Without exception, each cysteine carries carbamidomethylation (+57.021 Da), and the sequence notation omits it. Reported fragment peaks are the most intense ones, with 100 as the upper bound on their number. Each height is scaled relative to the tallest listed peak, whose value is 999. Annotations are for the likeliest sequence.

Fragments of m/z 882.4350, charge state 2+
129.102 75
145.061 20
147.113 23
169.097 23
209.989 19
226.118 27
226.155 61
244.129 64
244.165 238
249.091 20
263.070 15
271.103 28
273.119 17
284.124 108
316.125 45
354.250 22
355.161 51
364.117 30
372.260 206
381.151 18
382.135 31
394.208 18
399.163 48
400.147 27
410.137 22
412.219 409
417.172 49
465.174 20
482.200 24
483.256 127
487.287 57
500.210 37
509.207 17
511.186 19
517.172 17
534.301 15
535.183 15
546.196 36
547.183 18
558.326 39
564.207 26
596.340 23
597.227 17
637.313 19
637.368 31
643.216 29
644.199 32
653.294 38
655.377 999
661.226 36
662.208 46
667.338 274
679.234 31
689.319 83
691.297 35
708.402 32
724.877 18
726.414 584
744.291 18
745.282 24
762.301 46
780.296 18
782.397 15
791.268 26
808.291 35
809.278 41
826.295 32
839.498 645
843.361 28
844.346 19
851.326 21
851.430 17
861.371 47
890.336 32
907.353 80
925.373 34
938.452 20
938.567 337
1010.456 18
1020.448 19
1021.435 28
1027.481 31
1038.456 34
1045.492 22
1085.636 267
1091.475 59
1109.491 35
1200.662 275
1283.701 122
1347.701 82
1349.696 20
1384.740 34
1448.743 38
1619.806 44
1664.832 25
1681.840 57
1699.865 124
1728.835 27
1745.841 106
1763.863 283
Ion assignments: 147.113 is y1; 244.165 is y2; 372.260 is y3; 487.287 is y4; 558.326 is y5; 655.377 is y6; 726.414 is y7; 839.498 is y8; 938.567 is y9; 1085.636 is y10; 1200.662 is y11; 1347.701 is y12; 1448.743 is y13; 724.877 is y13++; 1619.806 is y15; 145.061 is b2; 316.125 is b4; 417.172 is b5; 564.207 is b6; 679.234 is b7; 925.373 is b9; 1038.456 is b10; 1109.491 is b11; 129.102 is y1-H2O; 226.155 is y2-H2O; 354.250 is y3-H2O; 637.368 is y6-H2O; 708.402 is y7-H2O; 1283.701 is y12-CH4SO; 1384.740 is y13-CH4SO; 399.163 is b5-H2O; 400.147 is b5-NH3; 500.210 is b6-CH4SO; 546.196 is b6-H2O; 547.183 is b6-NH3; 661.226 is b7-H2O; 662.208 is b7-NH3; 762.301 is b8-CH4SO; 808.291 is b8-H2O; 809.278 is b8-NH3; 861.371 is b9-CH4SO; 907.353 is b9-H2O; 1020.448 is b10-H2O; 1021.435 is b10-NH3; 1045.492 is b11-CH4SO; 1091.475 is b11-H2O; 1010.456 is a10; 1763.863 is parent; 169.097 is int(AP); 244.129 is int(DK); 249.091 is int(TM(ox)); 263.070 is int(M(ox)D); 273.119 is int(GNT); 284.124 is int(PAD); 355.161 is int(APAD); 364.117 is int(TM(ox)D); 410.137 is int(M(ox)DF); 412.219 is int(PADK); 509.207 is int(M(ox)DFV); 511.186 is int(TM(ox)DF)
Putative peptide: GSGNTM(ox)DFVLAPADKPK 99%
Mods: oxidation on M6 | Elemental formula: C76H122N20O26S | Calculated mass: 1762.8560 Da | Error: -0.3 ppm | Intensity explained: 80% | Cleavages seen: 14 of 16 | Neutral mass: 1762.855 Da | Order taken from the database: G1-S2, G3-N4

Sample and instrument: The sample was taken from Nitrososphaera viennensis EN76. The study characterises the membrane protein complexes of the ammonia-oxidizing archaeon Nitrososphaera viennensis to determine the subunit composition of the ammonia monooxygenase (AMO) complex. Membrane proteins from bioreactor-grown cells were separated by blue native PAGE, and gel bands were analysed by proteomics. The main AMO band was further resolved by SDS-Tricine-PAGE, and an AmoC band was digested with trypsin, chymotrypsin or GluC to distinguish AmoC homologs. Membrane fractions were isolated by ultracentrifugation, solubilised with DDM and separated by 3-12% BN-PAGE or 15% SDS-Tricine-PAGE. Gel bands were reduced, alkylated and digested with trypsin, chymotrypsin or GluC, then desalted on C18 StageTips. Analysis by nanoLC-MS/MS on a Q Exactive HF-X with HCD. The sample: strain: EN76; material: membrane fraction; medium: freshwater medium with ammonium chloride and pyruvate; setting: continuous bioreactor culture; extract: n-dodecyl-beta-D-maltoside solubilised membrane proteins, gel bands. The protein sample was treated with trypsin for digestion. Note that fragments of known charge are reported as if singly charged.